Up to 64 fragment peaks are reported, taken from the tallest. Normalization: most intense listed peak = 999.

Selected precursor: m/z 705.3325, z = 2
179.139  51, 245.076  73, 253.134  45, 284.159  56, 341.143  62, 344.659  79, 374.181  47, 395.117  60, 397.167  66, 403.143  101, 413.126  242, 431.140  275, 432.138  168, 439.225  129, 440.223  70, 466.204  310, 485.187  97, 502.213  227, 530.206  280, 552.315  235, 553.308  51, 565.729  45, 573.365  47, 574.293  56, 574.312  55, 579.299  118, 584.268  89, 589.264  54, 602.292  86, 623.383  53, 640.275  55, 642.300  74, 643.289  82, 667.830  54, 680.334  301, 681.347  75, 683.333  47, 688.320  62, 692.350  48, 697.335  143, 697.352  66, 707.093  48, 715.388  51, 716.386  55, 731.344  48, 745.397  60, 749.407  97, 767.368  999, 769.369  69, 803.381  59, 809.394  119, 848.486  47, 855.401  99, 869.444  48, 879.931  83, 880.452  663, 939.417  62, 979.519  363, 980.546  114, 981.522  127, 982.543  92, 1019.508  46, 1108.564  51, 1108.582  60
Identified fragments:
mz,ion
466.204,y3 +HYF
680.334,y5 +TL
767.368,y6 +S
880.452,y7 +I
979.519,y8 +V
1108.564,y9 +E
431.140,b4
530.206,b5 +V
643.289,b6 +I
413.126,b4-H2O
403.143,a4
502.213,a5
245.076,int(DE)
439.225,int(STLH)
ID: GDEEVISTLHYF - 99%
Monoisotopic mass: 1408.6511 Da
Mass error: -0.4 ppm
Bonds covered: 6 of 11
Protein's organism: Homo sapiens
Precursor neutral mass: 1408.650 Da
Order not shown by the fragments: G1-E3, T8-L9, H10-F12

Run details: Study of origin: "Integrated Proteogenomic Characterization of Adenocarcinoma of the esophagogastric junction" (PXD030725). This sample is of Homo sapiens origin. Experimental condition: material: esophagogastric junction tissue. Proteins were cut into peptides with trypsin. Mass spectrometer: autoflex.